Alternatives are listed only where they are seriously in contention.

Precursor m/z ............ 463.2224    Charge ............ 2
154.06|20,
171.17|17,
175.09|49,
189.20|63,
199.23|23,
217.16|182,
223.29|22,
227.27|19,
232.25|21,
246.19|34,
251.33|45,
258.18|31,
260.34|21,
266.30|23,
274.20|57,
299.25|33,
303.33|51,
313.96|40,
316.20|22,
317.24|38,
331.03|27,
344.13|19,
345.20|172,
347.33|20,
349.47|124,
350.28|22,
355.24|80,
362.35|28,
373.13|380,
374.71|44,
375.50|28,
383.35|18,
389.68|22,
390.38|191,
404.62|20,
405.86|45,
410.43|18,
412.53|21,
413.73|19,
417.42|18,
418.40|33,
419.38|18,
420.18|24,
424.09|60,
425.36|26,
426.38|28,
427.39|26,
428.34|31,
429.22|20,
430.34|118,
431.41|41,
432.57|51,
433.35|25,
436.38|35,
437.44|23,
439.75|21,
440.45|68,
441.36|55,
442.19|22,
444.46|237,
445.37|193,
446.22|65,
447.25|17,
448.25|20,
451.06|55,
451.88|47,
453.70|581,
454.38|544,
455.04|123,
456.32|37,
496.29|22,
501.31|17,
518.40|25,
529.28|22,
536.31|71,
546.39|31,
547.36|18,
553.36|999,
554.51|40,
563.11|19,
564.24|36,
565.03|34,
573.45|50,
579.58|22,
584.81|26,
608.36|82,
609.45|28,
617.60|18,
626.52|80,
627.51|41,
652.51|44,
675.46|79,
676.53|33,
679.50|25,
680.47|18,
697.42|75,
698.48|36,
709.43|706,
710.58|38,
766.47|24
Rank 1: SEGVYSAGR, probability 99%
Elemental formula: C38H60N12O15; Share of listed intensity explained: 50%; Bonds covered: 7 of 8
Annotation: 175.09 [y1], 232.25 [y2], 303.33 [y3], 390.38 [y4], 553.36 [y5], 709.43 [y7], 217.16 [b2], 274.20 [b3], 373.13 [b4], 199.23 [b2-H2O], 189.20 [a2], 246.19 [a3], 345.20 [a4], 355.24 [b4-H2O or y7(2+)], 454.38 [precursor-H2O(2+)], 455.04 [precursor-NH3(2+)], 554.51 [y5 isotope], 710.58 [y7 isotope]

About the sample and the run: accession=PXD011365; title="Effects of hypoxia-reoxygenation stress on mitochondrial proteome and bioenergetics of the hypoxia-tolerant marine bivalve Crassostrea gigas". Sampled organism(s): Magallana gigas. The protease here was trypsin. The method of fragmentation was CID. Fragment m/z values are accurate only to about 0.5.